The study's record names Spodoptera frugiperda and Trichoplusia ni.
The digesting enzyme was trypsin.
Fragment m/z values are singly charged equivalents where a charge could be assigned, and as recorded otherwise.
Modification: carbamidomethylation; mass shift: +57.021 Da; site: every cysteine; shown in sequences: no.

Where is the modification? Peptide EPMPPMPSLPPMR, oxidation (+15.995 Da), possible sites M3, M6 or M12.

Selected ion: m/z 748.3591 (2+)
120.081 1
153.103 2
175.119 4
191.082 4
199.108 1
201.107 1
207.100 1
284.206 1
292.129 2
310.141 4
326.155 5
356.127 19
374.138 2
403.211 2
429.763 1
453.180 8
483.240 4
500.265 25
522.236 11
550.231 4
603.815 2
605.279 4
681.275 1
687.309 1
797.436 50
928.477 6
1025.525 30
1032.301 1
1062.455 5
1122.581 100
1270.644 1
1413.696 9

Take y8 at 928.477, y9 at 1025.525 and y10 at 1122.581: this evidence fits M3 and not M6. It is M3, and not M12, that fits y7 at 797.436, y9 at 1025.525 and y10 at 1122.581. The modification resides on M3; written in full, EPM(+15.99)PPMPSLPPMR.

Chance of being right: 0.99
Ion assignments: 175.119 -> y1 | 403.211 -> y3 | 500.265 -> y4 | 797.436 -> y7 | 928.477 -> y8 | 1025.525 -> y9 | 1122.581 -> y10 | 374.138 -> b3 | 483.240 -> y4-NH3 | 310.141 -> b3-CH4SO | 356.127 -> b3-H2O | 453.180 -> b4-H2O | 550.231 -> b5-H2O | 681.275 -> b6-H2O | 199.108 -> a2 | 326.155 -> int(PPM)